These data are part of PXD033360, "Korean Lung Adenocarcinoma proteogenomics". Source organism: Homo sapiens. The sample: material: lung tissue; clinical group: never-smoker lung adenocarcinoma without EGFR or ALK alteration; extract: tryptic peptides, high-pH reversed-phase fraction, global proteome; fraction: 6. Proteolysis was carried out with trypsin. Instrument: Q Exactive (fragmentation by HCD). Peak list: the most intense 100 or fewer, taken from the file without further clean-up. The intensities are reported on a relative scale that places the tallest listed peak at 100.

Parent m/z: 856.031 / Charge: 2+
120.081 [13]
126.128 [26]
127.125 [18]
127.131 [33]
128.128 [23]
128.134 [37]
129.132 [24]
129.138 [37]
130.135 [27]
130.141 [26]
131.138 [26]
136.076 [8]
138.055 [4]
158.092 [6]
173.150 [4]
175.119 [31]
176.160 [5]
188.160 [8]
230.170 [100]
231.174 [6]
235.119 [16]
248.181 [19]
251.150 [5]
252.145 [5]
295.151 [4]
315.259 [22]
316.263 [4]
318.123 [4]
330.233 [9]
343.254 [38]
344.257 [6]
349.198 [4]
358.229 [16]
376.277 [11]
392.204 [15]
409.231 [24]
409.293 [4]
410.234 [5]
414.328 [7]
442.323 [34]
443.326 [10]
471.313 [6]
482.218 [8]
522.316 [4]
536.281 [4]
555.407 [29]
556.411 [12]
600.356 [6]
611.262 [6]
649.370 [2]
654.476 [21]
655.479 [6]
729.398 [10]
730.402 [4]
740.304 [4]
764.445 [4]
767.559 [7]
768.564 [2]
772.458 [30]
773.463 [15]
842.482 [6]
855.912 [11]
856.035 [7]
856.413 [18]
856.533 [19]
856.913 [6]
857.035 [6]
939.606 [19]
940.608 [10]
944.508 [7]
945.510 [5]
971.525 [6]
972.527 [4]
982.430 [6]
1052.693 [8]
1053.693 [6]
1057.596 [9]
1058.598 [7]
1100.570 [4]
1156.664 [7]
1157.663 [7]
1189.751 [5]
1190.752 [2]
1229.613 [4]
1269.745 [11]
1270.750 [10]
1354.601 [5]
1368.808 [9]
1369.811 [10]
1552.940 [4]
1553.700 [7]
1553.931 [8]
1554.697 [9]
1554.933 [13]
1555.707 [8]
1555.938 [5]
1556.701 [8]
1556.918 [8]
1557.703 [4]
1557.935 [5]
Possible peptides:
1) (+229.16)-LVLVLGDLHIPHR 0.99
PTMs: a TMT 6/10/11-plex tag on the N-terminus
Molecular formula: C77[13C]4H136N21[15N]O18
Intensity explained: 71%
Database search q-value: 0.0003
Source protein: Vacuolar protein sorting-associated protein 29 (VPS29, Q9UBQ0)
Observed mass: 1710.047 Da
Residues whose order the peaks leave open: G6-D7, P11-H12
Fragment matches: tag reporter at 126.128; tag reporter at 127.125; tag reporter at 127.131; tag reporter at 128.128; tag reporter at 128.134; tag reporter at 129.132; tag reporter at 129.138; tag reporter at 130.135; tag reporter at 130.141; tag reporter at 131.138; y1-NH3 at 158.092; y1 at 175.119; whole tag at 230.170; whole tag isotope at 231.174; PH internal at 235.119; LH internal at 251.150; y2-NH3 at 295.151; a1 at 315.259; a1 isotope at 316.263; b1 at 343.254; b1 isotope at 344.257; y3-NH3 at 392.204; y3 at 409.231; y3 isotope at 410.234; a2 at 414.328; b2 at 442.323; b2 isotope at 443.326; y4 at 522.316; b3 at 555.407; b3 isotope at 556.411; b4 at 654.476; b4 isotope at 655.479; b5 at 767.559; b5 isotope at 768.564; y6 at 772.458; y6 isotope at 773.463; precursor 2+ at 856.035; b7 at 939.606; b7 isotope at 940.608; y8 at 944.508; y8 isotope at 945.510; b8 at 1052.693; b8 isotope at 1053.693; y9 at 1057.596; y9 isotope at 1058.598; y10 at 1156.664; y10 isotope at 1157.663; b9 at 1189.751; b9 isotope at 1190.752; y11 at 1269.745; y11 isotope at 1270.750; y12 at 1368.808; y12 isotope at 1369.811
Probably co-isolated: (+229.16)-QLEELEEEFC(+57.02)R (2+, m/z 855.91): b2 at 471.313; y3 at 482.218; b3 at 600.356; y4 at 611.262; b4 at 729.398; y5 at 740.304; b5 at 842.482; b6 at 971.525; y7 at 982.430; b7 at 1100.570; b8 at 1229.613